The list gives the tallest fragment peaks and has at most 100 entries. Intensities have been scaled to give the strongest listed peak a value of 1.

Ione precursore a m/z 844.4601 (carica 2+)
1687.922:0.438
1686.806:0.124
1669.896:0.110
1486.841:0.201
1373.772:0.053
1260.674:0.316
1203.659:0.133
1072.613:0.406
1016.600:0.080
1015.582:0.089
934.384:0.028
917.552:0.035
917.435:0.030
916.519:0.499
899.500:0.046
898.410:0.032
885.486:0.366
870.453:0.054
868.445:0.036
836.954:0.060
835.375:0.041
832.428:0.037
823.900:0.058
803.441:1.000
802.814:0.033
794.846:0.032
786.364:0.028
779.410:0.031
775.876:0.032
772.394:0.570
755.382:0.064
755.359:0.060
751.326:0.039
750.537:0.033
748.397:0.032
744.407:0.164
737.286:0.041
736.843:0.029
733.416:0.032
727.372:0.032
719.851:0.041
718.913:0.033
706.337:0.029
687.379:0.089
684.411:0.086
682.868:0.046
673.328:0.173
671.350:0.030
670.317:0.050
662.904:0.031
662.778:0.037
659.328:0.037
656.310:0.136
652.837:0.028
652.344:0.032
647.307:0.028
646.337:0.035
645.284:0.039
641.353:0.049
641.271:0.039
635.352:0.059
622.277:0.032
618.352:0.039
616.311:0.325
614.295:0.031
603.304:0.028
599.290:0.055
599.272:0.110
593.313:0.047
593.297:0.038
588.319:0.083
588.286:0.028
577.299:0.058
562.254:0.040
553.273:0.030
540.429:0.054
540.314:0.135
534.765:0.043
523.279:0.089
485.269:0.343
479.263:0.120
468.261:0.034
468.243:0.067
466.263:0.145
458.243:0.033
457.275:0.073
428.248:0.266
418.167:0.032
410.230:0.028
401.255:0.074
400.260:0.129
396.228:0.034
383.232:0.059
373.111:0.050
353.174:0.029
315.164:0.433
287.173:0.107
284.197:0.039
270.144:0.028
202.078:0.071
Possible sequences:
1. SNLIGMGVLPLNFANK (0.99)
PTMs: none | Elemental formula: C76H126N20O21S | Mass error: -4.2 ppm | Share of listed intensity explained: 67% | Bonds covered: 10 of 15 | Protein's organism: Akkermansia muciniphila
Peak labels:
m/z 479.263: y4
m/z 593.297: y5 +N
m/z 803.441: y7 +PL
m/z 916.519: y8 +L
m/z 1015.582: y9 +V
m/z 1072.613: y10 +G
m/z 1203.659: y11 +M
m/z 1260.674: y12 +G
m/z 1373.772: y13 +I
m/z 687.379: y13++
m/z 1486.841: y14 +L
m/z 202.078: b2 +SN
m/z 315.164: b3 +L
m/z 428.248: b4 +I
m/z 485.269: b5 +G
m/z 616.311: b6 +M
m/z 673.328: b7 +G
m/z 772.394: b8 +V
m/z 885.486: b9 +L
m/z 899.500: y8-NH3
m/z 410.230: b4-H2O
m/z 468.243: b5-NH3
m/z 599.290: b6-NH3
m/z 656.310: b7-NH3
m/z 755.382: b8-NH3
m/z 868.445: b9-NH3
m/z 287.173: a3
m/z 457.275: a5
m/z 744.407: a8
m/z 1687.922: parent
m/z 284.197: LIG internal

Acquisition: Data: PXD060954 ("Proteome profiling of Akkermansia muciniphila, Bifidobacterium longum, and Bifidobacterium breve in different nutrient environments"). organism=Akkermansia muciniphila ATCC BAA-835. Sample details: strain: ATCC BAA-835; treatment: monoculture; medium: BHI base medium; material: cell pellet; time: 24 h. The proteins were cleaved with trypsin. Which instrument? timsTOF Pro.